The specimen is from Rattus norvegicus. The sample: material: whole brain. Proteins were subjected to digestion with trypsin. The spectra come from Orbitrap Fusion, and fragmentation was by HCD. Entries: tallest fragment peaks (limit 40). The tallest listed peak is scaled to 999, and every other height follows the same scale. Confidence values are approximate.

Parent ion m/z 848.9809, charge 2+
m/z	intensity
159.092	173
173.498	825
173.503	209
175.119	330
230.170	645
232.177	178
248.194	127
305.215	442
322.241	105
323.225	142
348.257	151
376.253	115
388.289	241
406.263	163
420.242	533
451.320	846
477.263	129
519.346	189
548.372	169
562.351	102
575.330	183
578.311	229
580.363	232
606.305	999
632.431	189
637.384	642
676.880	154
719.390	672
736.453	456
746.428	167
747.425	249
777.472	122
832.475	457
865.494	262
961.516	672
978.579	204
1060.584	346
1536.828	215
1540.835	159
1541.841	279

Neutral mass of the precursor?
1695.947 Da, i.e. (m/z − 1.00728) × 2.

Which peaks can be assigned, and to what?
{"606.305": "b_3", "451.320": "y_1", "719.390": "b_4", "961.516": "b_6", "637.384": "y_3", "420.242": "b_1", "832.475": "b_5", "736.453": "y_4", "305.215": "whole tag", "1060.584": "b_7", "865.494": "y_5", "580.363": "y_2", "578.311": "a_3", "978.579": "y_6", "477.263": "b_2", "562.351": "y_2-H2O"}

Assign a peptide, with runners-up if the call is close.
1. [TMTpro]-DGEIIEVGEK[TMTpro] 0.99